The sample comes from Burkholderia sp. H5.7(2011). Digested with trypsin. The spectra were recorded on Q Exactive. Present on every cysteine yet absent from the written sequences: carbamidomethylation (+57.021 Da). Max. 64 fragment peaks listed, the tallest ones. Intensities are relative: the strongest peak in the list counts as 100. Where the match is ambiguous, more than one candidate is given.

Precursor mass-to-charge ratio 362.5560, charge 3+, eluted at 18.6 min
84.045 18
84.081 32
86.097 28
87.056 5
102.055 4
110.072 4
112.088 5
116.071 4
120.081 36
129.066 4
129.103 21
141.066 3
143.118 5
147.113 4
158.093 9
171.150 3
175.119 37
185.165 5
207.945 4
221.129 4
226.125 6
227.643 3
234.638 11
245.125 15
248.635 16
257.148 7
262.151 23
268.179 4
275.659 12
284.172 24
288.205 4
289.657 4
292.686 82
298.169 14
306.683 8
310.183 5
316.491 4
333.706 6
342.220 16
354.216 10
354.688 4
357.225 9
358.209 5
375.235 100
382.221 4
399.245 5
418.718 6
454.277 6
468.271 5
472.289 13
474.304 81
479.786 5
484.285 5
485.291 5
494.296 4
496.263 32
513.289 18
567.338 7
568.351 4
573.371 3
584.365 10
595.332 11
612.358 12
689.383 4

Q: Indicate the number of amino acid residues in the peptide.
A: The peptide has 9 residues.

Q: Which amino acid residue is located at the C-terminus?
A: That is arginine (R).

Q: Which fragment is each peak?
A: 175.119: y1 +R; 262.151: y2 +S; 375.235: y3 +L; 474.304: y4 +V; 573.371: y5 +V; 399.245: b3 +KRN; 513.289: b4 +N; 257.148: b4++; 612.358: b5 +V; 306.683: b5++; 158.093: y1-NH3; 245.125: y2-NH3; 357.225: y3-H2O; 358.209: y3-NH3; 268.179: b2-NH3; 382.221: b3-NH3; 496.263: b4-NH3; 248.635: b4-NH3++; 595.332: b5-NH3; 298.169: b5-NH3++; 485.291: a4; 584.365: a5; 84.081: immonium K-NH3; 86.097: immonium L/I; 87.056: immonium N; 112.088: immonium R-NH3

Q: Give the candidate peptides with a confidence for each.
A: KRNNVVLSR
Probability: 99%

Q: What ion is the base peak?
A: Peak m/z 375.235 -> y3: the last 3 residues (LSR), charge 1+.

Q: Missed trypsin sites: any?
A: 2, on the C-terminal side of K1 and R2.